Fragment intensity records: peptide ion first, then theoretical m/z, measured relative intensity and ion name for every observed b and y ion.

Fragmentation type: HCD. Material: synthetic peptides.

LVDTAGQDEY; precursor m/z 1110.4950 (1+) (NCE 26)
BEGIN PEAKS
Mz=182.081; intensity=6; id=y1
Mz=213.160; intensity=13; id=b2
Mz=311.124; intensity=7; id=y2
Mz=328.187; intensity=24; id=b3
Mz=426.151; intensity=26; id=y3
Mz=429.234; intensity=42; id=b4
Mz=500.271; intensity=76; id=b5
Mz=554.209; intensity=38; id=y4
Mz=557.293; intensity=32; id=b6
Mz=611.231; intensity=71; id=y5
Mz=682.268; intensity=67; id=y6
Mz=685.352; intensity=100; id=b7
Mz=783.316; intensity=51; id=y7
Mz=800.378; intensity=93; id=b8
Mz=898.342; intensity=44; id=y8
Mz=929.421; intensity=99; id=b9
Mz=997.411; intensity=5; id=y9
END PEAKS

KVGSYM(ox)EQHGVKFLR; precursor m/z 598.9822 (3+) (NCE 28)
BEGIN PEAKS
Mz=175.119; intensity=13; id=y1
Mz=228.171; intensity=9; id=b2
Mz=360.232; intensity=4; id=y6 2+
Mz=428.761; intensity=9; id=y7 2+
Mz=435.271; intensity=6; id=y3
Mz=492.791; intensity=4; id=y8 2+
Mz=538.745; intensity=5; id=b9 2+
Mz=563.366; intensity=6; id=y4
Mz=630.830; intensity=4; id=y10 2+
Mz=662.435; intensity=6; id=y5
Mz=712.361; intensity=8; id=y11 2+
Mz=719.456; intensity=21; id=y6
Mz=755.877; intensity=5; id=y12 2+
Mz=784.388; intensity=100; id=y13 2+
Mz=810.914; intensity=5; id=b14 2+
Mz=811.365; intensity=4; id=b7
Mz=833.922; intensity=59; id=y14 2+
Mz=856.515; intensity=9; id=y7
Mz=939.424; intensity=4; id=b8
END PEAKS

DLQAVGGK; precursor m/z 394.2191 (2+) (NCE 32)
BEGIN PEAKS
Mz=147.113; intensity=17; id=y1
Mz=180.616; intensity=2; id=y4 2+
Mz=204.134; intensity=24; id=y2
Mz=229.118; intensity=23; id=b2
Mz=261.156; intensity=100; id=y3
Mz=280.164; intensity=1; id=y6 2+
Mz=336.706; intensity=1; id=y7 2+
Mz=357.177; intensity=9; id=b3
Mz=360.224; intensity=45; id=y4
Mz=428.214; intensity=3; id=b4
Mz=431.261; intensity=63; id=y5
Mz=559.320; intensity=42; id=y6
Mz=672.404; intensity=1; id=y7
END PEAKS

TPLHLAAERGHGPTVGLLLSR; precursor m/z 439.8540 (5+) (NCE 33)
BEGIN PEAKS
Mz=175.119; intensity=37; id=y1
Mz=188.121; intensity=3; id=y3 2+
Mz=199.108; intensity=7; id=b2
Mz=244.663; intensity=5; id=y4 2+
Mz=262.151; intensity=49; id=y2
Mz=312.192; intensity=4; id=b3
Mz=375.235; intensity=100; id=y3
Mz=395.216; intensity=3; id=b11 3+
Mz=414.223; intensity=5; id=b12 3+
Mz=446.574; intensity=4; id=b13 3+
Mz=449.251; intensity=9; id=b4
Mz=480.257; intensity=17; id=b14 3+
Mz=488.319; intensity=46; id=y4
Mz=497.951; intensity=9; id=y14 3+
Mz=513.279; intensity=5; id=b15 3+
Mz=532.286; intensity=8; id=b16 3+
Mz=562.335; intensity=5; id=b5
Mz=592.320; intensity=8; id=b11 2+
Mz=601.403; intensity=4; id=y5
Mz=620.831; intensity=38; id=b12 2+
Mz=658.425; intensity=10; id=y6
Mz=719.881; intensity=10; id=b14 2+
Mz=769.415; intensity=6; id=b15 2+
Mz=797.926; intensity=23; id=b16 2+
Mz=854.468; intensity=4; id=b17 2+
END PEAKS

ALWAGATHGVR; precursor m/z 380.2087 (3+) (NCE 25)
BEGIN PEAKS
Mz=175.119; intensity=6; id=y1
Mz=185.128; intensity=25; id=b2
Mz=234.638; intensity=10; id=y4 2+
Mz=274.187; intensity=1; id=y2
Mz=285.161; intensity=14; id=y5 2+
Mz=320.680; intensity=8; id=y6 2+
Mz=331.209; intensity=22; id=y3
Mz=349.191; intensity=58; id=y7 2+
Mz=371.208; intensity=5; id=b3
Mz=384.709; intensity=100; id=y8 2+
Mz=404.709; intensity=1; id=b8 2+
Mz=442.245; intensity=1; id=b4
Mz=468.268; intensity=22; id=y4
Mz=477.749; intensity=64; id=y9 2+
Mz=534.291; intensity=2; id=y10 2+
Mz=569.315; intensity=19; id=y5
Mz=640.353; intensity=8; id=y6
Mz=697.374; intensity=71; id=y7
Mz=768.411; intensity=42; id=y8
END PEAKS

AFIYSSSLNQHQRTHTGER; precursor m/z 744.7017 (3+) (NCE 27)
BEGIN PEAKS
Mz=175.119; intensity=2; id=y1
Mz=219.113; intensity=26; id=b2
Mz=332.197; intensity=16; id=b3
Mz=561.282; intensity=2; id=y9 2+
Mz=625.311; intensity=2; id=y10 2+
Mz=682.332; intensity=6; id=y11 2+
Mz=738.874; intensity=5; id=y12 2+
Mz=782.390; intensity=9; id=y13 2+
Mz=825.906; intensity=29; id=y14 2+
Mz=869.422; intensity=71; id=y15 2+
Mz=950.954; intensity=100; id=y16 2+
Mz=1007.496; intensity=36; id=y17 2+
END PEAKS

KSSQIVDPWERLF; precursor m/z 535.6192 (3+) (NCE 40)
BEGIN PEAKS
Mz=166.086; intensity=13; id=y1
Mz=216.134; intensity=5; id=b2
Mz=272.658; intensity=1; id=b5 2+
Mz=279.170; intensity=5; id=y2
Mz=303.166; intensity=2; id=b3
Mz=375.700; intensity=1; id=y5 2+
Mz=424.227; intensity=34; id=y6 2+
Mz=431.225; intensity=35; id=b4
Mz=435.271; intensity=24; id=y3
Mz=544.309; intensity=58; id=b5
Mz=564.314; intensity=73; id=y4
Mz=643.377; intensity=12; id=b6
Mz=663.844; intensity=1; id=b11 2+
Mz=750.393; intensity=76; id=y5
Mz=758.404; intensity=21; id=b7
Mz=847.446; intensity=100; id=y6
Mz=855.457; intensity=2; id=b8
Mz=962.473; intensity=10; id=y7
Mz=1061.542; intensity=1; id=y8
END PEAKS

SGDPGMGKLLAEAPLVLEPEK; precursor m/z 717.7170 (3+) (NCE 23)
BEGIN PEAKS
Mz=145.061; intensity=3; id=b2
Mz=147.113; intensity=2; id=y1
Mz=260.088; intensity=21; id=b3
Mz=276.155; intensity=1; id=y2
Mz=357.140; intensity=2; id=b4
Mz=373.208; intensity=12; id=y3
Mz=414.162; intensity=2; id=b5
Mz=422.205; intensity=1; id=b9 2+
Mz=462.774; intensity=100; id=y8 2+
Mz=478.747; intensity=4; id=b10 2+
Mz=498.292; intensity=18; id=y9 2+
Mz=502.251; intensity=13; id=y4
Mz=514.266; intensity=7; id=b11 2+
Mz=545.202; intensity=10; id=b6
Mz=562.814; intensity=1; id=y10 2+
Mz=578.787; intensity=27; id=b12 2+
Mz=598.332; intensity=1; id=y11 2+
Mz=602.224; intensity=1; id=b7
Mz=614.306; intensity=51; id=b13 2+
Mz=615.335; intensity=20; id=y5
Mz=654.874; intensity=1; id=y12 2+
Mz=662.832; intensity=8; id=b14 2+
Mz=714.403; intensity=18; id=y6
Mz=719.374; intensity=8; id=b15 2+
Mz=730.319; intensity=2; id=b8
Mz=768.908; intensity=9; id=b16 2+
Mz=803.974; intensity=8; id=y15 2+
Mz=825.450; intensity=5; id=b17 2+
Mz=827.487; intensity=9; id=y7
Mz=843.403; intensity=4; id=b9
Mz=869.495; intensity=3; id=y16 2+
Mz=889.971; intensity=3; id=b18 2+
Mz=898.005; intensity=6; id=y17 2+
Mz=924.540; intensity=100; id=y8
Mz=938.498; intensity=1; id=b19 2+
Mz=946.532; intensity=28; id=y18 2+
Mz=956.487; intensity=7; id=b10
Mz=995.577; intensity=11; id=y9
Mz=1004.045; intensity=2; id=y19 2+
Mz=1027.524; intensity=6; id=b11
Mz=1124.620; intensity=6; id=y10
Mz=1156.567; intensity=7; id=b12
Mz=1195.657; intensity=5; id=y11
Mz=1227.604; intensity=24; id=b13
Mz=1308.741; intensity=1; id=y12
END PEAKS